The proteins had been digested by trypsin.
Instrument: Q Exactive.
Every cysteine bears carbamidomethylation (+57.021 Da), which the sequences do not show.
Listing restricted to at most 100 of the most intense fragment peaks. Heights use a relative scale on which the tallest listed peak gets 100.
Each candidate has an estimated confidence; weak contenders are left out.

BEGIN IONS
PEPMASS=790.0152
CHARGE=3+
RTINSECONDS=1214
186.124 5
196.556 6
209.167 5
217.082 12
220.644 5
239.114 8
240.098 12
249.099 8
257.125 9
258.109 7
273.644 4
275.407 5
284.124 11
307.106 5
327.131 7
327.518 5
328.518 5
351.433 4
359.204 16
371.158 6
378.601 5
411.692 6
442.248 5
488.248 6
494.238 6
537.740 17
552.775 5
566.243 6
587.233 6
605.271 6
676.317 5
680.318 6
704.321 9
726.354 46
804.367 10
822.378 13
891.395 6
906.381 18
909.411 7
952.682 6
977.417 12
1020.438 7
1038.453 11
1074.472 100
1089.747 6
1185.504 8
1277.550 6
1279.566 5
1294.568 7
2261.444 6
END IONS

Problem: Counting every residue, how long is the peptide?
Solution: It has 21 residues.

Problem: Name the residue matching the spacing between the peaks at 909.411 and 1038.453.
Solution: That is a gap of 129.042, so it matches glutamate (E) (residue mass 129.043).

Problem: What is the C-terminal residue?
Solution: R, that is, arginine.

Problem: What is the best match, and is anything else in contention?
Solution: QHVEQAESEQQPADSSEEPSR - 0.99

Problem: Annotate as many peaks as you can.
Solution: y_10 = 1074.472; y_8 = 906.381; y_10++ = 537.740; y_3 = 359.204; b_7 = 822.378; int EQ-H2O = 240.098; y_9 = 977.417; int ES = 217.082; b_9 = 1038.453; int PAD = 284.124; b_7-H2O = 804.367; int QQ = 257.125; y_6 = 704.321; b_2-NH3 = 249.099; y_11-NH3 = 1185.504; int EQ = 258.109; b_11 = 1294.568; b_9-H2O = 1020.438; b_8 = 909.411; y_4 = 488.248; b_8-H2O = 891.395; b_7++ = 411.692; int PADSSE = 587.233; b_4 = 494.238; int PADS = 371.158; b_11-NH3 = 1277.550; b_5-NH3 = 605.271